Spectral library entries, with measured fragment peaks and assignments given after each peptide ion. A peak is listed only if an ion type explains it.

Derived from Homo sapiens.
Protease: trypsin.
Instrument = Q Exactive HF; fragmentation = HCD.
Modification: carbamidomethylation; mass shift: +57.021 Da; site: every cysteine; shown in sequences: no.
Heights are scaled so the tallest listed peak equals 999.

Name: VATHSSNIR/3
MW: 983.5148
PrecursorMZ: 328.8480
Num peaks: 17
72.081 999 immonium V
74.061 138 immonium T
86.097 701 immonium L/I
110.072 501 immonium H
112.088 109 immonium R-NH3
143.118 112 a2
158.092 105 y1-NH3
175.119 533 y1
239.115 76 int(TH)
348.184 135 y6-H2O++
357.189 304 y6++
385.216 108 y3-NH3
407.711 94 y7++
443.230 106 y8++
489.280 87 y4
576.310 368 y5
713.368 83 y6
Assignment confidence: 99%